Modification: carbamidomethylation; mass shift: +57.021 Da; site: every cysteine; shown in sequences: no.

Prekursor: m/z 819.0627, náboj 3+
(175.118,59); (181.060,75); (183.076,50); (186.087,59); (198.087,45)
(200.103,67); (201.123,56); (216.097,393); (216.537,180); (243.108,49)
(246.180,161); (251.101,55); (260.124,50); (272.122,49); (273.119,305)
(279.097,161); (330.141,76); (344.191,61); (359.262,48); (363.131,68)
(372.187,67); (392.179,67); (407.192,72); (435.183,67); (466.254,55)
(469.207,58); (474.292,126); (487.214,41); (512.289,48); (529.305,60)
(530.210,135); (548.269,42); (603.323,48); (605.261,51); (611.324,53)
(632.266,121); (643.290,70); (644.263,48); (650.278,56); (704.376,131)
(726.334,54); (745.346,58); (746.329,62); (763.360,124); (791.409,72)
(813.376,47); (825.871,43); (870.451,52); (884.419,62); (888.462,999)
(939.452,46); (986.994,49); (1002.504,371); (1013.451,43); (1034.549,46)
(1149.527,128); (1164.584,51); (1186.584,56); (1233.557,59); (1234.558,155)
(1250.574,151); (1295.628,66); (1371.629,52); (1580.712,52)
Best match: SQGVDYIISGGQTM[Oxidation]NPSTEDIVK (confidence 99%)
Molecular formula: C103H167N27O40S | Error: +3.2 ppm | Cleavages seen: 16 of 22 | Source protein: DAK2 domain-containing protein (IGS65_006665, A0AAX1K0X4) | Position in protein: 357-379 | Residues whose order the peaks leave open: S1-Q2, I8-Q12, V22-K23
Peak identities: int. QG (186.087) | b2-18 (198.087) | int. IS (201.123) | b2 (216.097) | int. GGQ (243.108) | y2 (246.180) | int. DY-28 (251.101) | int. GVD (272.122) | b3 (273.119) | int. DY (279.097) | int. SGGQ (330.141) | a4 (344.191) | y3 (359.262) | int. TM[Oxidation]N (363.131) | b4 (372.187) | int. DYI (392.179) | int. GVDY (435.183) | b5-18 (469.207) | y4 (474.292) | b5 (487.214) | int. PSTED (530.210) | y5 (603.323) | b6-18 (632.266) | int. PSTEDI (643.290) | b6 (650.278) | y6 (704.376) | b7-18 (745.346) | b7-17 (746.329) | b7 (763.360) | y7 (791.409) | p-17^3+ (813.376) | y8-18 (870.451) | y8 (888.462) | y9 (1002.504) | y10 (1149.527) | y11-64 (1186.584) | y11-17 (1233.557) | y11 (1250.574)

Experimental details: The material is from Streptococcus mutans serotype C. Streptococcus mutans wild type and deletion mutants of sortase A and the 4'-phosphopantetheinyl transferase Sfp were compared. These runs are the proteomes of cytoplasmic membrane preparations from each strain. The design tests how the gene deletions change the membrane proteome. Digestion of the proteins employed trypsin. Measurements were performed with Q Exactive HF as the instrument.